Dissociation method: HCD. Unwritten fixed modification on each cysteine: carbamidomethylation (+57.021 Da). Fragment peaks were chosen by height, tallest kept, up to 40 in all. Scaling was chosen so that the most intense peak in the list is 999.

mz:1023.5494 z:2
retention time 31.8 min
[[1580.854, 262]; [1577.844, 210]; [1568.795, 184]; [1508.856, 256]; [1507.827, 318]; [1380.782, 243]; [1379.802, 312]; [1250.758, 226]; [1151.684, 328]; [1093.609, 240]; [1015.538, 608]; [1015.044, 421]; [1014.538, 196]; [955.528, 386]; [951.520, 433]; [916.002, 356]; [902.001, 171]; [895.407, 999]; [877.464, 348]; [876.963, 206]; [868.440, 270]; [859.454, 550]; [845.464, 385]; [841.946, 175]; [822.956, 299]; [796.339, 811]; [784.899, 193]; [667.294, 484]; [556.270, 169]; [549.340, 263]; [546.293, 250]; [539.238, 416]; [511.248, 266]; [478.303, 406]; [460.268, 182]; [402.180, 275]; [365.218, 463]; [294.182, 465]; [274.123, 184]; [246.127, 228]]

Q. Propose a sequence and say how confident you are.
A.
  CLQHQEVKPYTLALAFK 99%

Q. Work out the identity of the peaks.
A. 246.127 (a_2), 274.123 (b_2), 294.182 (y_2), 365.218 (y_3), 402.180 (b_3), 478.303 (y_4), 511.248 (a_4), 539.238 (b_4), 546.293 (int(PYTLA)), 549.340 (y_5), 667.294 (b_5), 784.899 (b_13++), 796.339 (b_6), 822.956 (y_14++), 868.440 (b_15-NH3++), 876.963 (b_15++), 877.464 (b_15++ isotope), 895.407 (b_7), 1014.538 (precursor-H2O++), 1015.044 (precursor-NH3++), 1015.538 (precursor-NH3++ isotope), 1151.684 (y_10), 1250.758 (y_11), 1379.802 (y_12), 1568.795 (b_13)